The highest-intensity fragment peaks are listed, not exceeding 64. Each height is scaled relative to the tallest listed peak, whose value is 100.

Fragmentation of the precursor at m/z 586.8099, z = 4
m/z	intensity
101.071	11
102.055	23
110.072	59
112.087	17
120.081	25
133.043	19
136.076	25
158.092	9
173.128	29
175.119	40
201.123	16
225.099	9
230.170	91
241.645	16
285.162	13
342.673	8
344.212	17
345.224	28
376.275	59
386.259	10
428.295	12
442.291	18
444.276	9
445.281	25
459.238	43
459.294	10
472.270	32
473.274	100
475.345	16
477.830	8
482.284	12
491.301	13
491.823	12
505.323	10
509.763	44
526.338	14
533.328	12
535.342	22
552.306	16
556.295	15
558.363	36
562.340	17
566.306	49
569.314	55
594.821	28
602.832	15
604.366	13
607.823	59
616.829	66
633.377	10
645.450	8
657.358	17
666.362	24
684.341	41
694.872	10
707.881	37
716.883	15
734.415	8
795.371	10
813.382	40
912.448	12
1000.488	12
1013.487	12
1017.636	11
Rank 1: [TMT6plex]-MRPSTDTLTVTVEN[Deamidated]SHGLR [99%]
Modifications: a TMT 6/10/11-plex tag on the N-terminus and deamidation on N14 | Matched intensity: 58% | Bonds covered: 12 of 18 | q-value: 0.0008
Annotated peaks:
cleaved tag	230.17
b9^2	616.83
immonium H	110.07
b9-18^2	607.82
y5	569.31
b8^2	566.31
b7^2	509.76
b6^2	459.24
y6	684.34
y1	175.12
y7	813.38
b11-18^2	707.88
internal-TV-28	173.13
y3	345.22
b10^2	666.36
immonium E	102.06
immonium R-17	112.09
b10-18^2	657.36
y4^2	241.65
internal-TV	201.12
b11^2	716.88
y5^2	285.16
y9	1013.49
y8	912.45
y4	482.28
b16^2	1000.49
y7-18	795.37
internal-SH	225.10
y1-17	158.09
y6^2	342.67

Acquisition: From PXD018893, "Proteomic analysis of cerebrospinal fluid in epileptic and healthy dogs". Species of origin: Canis lupus familiaris. Cerebrospinal fluid proteomes of healthy dogs, dogs with idiopathic epilepsy with or without antiepileptic medication, and dogs with seizures due to structural brain abnormalities were compared. Individual samples were TMT-labelled and multiplexed with a pooled internal standard. Sample details: material: cerebrospinal fluid. The digesting enzyme was trypsin. Mass spectrometer: Q Exactive Plus.